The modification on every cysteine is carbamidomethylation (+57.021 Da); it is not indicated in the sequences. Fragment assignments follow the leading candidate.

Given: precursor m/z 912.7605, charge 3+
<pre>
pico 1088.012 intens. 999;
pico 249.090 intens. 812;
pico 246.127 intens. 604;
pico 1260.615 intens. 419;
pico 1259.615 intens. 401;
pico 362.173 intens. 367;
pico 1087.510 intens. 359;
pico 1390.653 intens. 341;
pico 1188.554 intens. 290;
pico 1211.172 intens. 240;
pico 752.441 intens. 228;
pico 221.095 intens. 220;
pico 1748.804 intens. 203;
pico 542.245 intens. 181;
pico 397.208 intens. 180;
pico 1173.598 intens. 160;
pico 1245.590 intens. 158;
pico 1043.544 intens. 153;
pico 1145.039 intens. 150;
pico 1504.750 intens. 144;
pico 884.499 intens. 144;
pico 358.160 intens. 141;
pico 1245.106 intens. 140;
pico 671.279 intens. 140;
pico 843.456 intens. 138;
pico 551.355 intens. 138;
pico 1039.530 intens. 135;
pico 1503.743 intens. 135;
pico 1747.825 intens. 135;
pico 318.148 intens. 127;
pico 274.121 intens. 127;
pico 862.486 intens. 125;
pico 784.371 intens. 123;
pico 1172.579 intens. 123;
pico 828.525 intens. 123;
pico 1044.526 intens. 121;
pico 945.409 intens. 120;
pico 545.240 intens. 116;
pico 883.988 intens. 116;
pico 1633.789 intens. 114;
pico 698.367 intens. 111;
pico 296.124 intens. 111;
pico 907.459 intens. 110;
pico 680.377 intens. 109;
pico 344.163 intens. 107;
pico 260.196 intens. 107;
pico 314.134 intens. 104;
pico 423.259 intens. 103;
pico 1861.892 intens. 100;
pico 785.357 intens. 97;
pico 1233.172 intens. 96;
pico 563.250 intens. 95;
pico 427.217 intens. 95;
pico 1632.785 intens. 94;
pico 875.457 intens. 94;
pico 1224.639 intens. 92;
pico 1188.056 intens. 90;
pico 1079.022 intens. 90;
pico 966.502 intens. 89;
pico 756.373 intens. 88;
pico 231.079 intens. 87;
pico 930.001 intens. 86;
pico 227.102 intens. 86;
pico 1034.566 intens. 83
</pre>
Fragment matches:
* 260.196 = y2 +IK
* 423.259 = y3 +Y
* 551.355 = y4 +K
* 843.456 = y6 +YE
* 1043.544 = y8 +EA
* 1172.579 = y9 +E
* 1259.615 = y10 +S
* 1390.653 = y11 +M
* 1503.743 = y12 +L
* 1632.785 = y13 +E
* 1747.825 = y14 +D
* 1087.510 = y18^2
* 1188.056 = y20^2 +SN
* 249.090 = b2 +M[Oxidation]T
* 362.173 = b3 +L
* 563.250 = b5 +SN
* 231.079 = b2-18
* 344.163 = b3-18
* 545.240 = b5-18
* 221.095 = a2
* 296.124 = int PSE-18
* 314.134 = int PSE
* 358.160 = int ELD
* 427.217 = int PSEL
* 542.245 = int PSELD
* 1260.615 = y10 iso1
* 1504.750 = y12 iso1
* 1633.789 = y13 iso1
Match: M[Oxidation]TLSNPSELDELMSEEAYEKYIK, 99%
Modifications: oxidation on M1 | Chemical formula: C118H186N26O44S2 | Intensity explained: 47% | Bond coverage: 14 of 22 | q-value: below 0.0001 | From protein: Glycine cleavage system H protein, mitochondrial (GCSH, P23434) | Taxon: Homo sapiens

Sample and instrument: Species listed for the study: Homo sapiens and Mus musculus. The digestion used trypsin. The experiment used Q Exactive as its mass spectrometer.